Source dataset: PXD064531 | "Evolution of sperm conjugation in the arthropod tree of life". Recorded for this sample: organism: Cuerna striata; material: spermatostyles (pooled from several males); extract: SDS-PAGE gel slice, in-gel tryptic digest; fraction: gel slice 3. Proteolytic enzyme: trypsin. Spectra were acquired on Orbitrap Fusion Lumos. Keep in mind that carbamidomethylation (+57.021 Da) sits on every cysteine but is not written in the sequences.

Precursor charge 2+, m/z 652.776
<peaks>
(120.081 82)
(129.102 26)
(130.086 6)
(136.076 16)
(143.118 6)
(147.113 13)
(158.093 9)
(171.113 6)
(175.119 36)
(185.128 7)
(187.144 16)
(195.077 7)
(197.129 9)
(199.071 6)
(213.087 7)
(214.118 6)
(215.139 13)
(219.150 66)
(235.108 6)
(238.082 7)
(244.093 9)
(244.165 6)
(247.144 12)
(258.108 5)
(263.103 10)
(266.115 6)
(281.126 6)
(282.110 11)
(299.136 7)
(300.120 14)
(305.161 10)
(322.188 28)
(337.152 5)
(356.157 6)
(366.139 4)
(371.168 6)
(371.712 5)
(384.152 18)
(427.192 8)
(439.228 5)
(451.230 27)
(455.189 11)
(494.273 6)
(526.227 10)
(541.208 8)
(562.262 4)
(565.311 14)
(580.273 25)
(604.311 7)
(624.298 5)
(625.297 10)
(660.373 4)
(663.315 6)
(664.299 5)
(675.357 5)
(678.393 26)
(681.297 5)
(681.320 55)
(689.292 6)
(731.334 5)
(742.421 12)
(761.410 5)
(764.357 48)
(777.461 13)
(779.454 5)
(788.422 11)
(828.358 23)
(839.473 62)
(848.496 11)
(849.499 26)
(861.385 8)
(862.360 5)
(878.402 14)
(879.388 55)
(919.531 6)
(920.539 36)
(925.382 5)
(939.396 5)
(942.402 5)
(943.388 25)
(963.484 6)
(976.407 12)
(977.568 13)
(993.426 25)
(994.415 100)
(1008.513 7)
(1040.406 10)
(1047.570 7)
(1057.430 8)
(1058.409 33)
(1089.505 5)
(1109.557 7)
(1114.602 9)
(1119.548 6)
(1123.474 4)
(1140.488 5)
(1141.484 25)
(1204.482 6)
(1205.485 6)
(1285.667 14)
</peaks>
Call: VFDN(deam)M(ox)TEEFR 98%
Chemical formula: C56H81N13O21S; Intensity explained: 47%; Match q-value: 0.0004; Observed mass: 1303.537 Da
Assigned peaks: 120.081 is imm. F, 158.093 is y1-NH3, 175.119 is y1, 219.150 is a2, 247.144 is b2, 305.161 is y2-NH3, 322.188 is y2, 451.230 is y3, 562.262 is y4-H2O, 580.273 is y4, 663.315 is y5-H2O, 664.299 is y5-NH3, 681.320 is y5, 764.357 is y6-CH4SO, 828.358 is y6, 879.388 is y7-CH4SO, 943.388 is y7, 994.415 is y8-CH4SO, 1040.406 is y8-H2O, 1058.409 is y8, 1141.484 is y9-CH4SO, 1205.485 is y9